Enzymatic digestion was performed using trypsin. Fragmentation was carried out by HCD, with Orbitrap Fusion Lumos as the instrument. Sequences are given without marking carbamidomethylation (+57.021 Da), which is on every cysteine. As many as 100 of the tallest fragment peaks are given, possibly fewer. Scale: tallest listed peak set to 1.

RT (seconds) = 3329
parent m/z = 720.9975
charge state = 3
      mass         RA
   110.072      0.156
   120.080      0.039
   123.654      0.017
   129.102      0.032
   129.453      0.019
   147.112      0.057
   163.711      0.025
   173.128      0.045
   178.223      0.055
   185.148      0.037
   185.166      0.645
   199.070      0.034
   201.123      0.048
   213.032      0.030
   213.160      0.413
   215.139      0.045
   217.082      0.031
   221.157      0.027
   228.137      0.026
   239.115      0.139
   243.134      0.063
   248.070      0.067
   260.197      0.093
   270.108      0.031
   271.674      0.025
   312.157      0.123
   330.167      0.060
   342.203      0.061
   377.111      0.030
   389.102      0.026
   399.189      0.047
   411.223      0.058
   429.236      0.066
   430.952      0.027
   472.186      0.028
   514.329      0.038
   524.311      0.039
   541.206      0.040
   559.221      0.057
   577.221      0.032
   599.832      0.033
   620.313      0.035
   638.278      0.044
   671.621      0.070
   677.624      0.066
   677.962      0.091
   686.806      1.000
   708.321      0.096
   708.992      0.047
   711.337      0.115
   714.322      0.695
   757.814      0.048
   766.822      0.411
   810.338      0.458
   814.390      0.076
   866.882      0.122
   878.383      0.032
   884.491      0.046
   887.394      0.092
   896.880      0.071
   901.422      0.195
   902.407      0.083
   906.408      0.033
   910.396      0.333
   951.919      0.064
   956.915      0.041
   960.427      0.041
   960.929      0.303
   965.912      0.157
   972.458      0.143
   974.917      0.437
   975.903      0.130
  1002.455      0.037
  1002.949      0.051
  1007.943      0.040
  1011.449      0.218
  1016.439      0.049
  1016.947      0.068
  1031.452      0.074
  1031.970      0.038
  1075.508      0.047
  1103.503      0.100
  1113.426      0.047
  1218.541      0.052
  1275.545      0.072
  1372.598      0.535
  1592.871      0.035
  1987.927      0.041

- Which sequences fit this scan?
  VLESLSCPGDMASGHCAELK - 0.99

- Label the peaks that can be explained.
  110.072 = immonium H, 129.102 = y1-H2O, 147.112 = y1, 173.128 = internal SL-CO, 185.166 = a2, 199.070 = internal ES-H2O, 201.123 = internal SL, 213.160 = b2, 215.139 = internal LE-CO, 217.082 = internal ES, 243.134 = internal LE, 248.070 = internal SC, 260.197 = y2, 270.108 = internal PGD, 312.157 = internal LES-H2O, 330.167 = internal LES, 342.203 = b3, 399.189 = y7-NH3++, 411.223 = b4-H2O, 429.236 = b4, 472.186 = internal PGDMA, 524.311 = b5-H2O, 559.221 = internal PGDMAS, 620.313 = y5, 638.278 = y12++, 686.806 = y13++, 757.814 = y14-H2O++, 766.822 = y14++, 810.338 = y15++, 814.390 = y7, 866.882 = y16++, 901.422 = y8, 910.396 = y17++, 965.912 = y18-H2O++, 972.458 = y9, 974.917 = y18++, 1007.943 = b19++, 1031.452 = y19++, 1103.503 = y10, 1218.541 = y11, 1275.545 = y12, 1372.598 = y13

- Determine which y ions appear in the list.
  y1, y2, y5, y7, y8, y9, y10, y11, y12, y13, y14, y15, y16, y17, y18 and y19.

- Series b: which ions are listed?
  b2, b3, b4 and b19.

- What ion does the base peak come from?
  m/z 686.806 is due to y13++, that is, the last 13 residues (PGDMASGHCAELK), charge 2+.

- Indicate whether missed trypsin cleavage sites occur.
  No, none.